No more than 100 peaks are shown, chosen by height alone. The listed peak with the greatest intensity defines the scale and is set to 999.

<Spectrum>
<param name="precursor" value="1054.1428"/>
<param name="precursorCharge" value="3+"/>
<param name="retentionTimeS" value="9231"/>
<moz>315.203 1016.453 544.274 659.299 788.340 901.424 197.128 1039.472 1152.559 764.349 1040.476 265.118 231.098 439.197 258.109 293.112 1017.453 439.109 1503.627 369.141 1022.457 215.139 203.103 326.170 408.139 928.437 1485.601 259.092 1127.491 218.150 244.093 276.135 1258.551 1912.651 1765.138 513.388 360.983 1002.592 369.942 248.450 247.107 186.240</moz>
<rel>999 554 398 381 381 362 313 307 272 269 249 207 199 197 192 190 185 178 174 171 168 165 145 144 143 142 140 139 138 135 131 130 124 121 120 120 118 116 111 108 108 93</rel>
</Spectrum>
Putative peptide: LTEEQYFQIITEYEDNQDLEDNDPAK (confidence 90%)
Elemental formula: C137H202N32O54 | Calculated mass: 3159.4044 Da | Mass error: +0.7 ppm | Explained intensity: 81% | Bonds covered: 12 of 25 | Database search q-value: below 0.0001 | Protein match: DNA-directed RNA polymerase subunit beta' (rpoC, Q8KG14) | Position in protein: 161-186 | Precursor neutral mass: 3159.407 Da
Fragment ions: 197.128 [b2-H2O]; 203.103 [int TE-CO]; 215.139 [b2]; 218.150 [y2]; 231.098 [int TE]; 244.093 [int QD]; 258.109 [int EQ]; 259.092 [int EE]; 265.118 [int EY-CO]; 276.135 [int FQ]; 293.112 [int EY]; 315.203 [y3]; 326.170 [b3-H2O]; 408.139 [int YED]; 439.197 [int QYF]; 544.274 [y5]; 659.299 [y6]; 764.349 [b6]; 788.340 [y7]; 901.424 [y8]; 1016.453 [y9]; 1017.453 [y9 iso1]; 1022.457 [b8-NH3]; 1039.472 [b8]; 1040.476 [b8 iso1]; 1127.491 [y10-NH3]; 1152.559 [b9]; 1258.551 [y11]; 1485.601 [y13-NH3]

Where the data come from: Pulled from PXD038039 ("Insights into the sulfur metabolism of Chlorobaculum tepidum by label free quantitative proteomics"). Species sampled: Chlorobaculum tepidum TLS. Conditions of this sample: material: whole cell lysate; time: 20 hours post incubation. Enzyme used for proteolysis: trypsin. These are HCD spectra.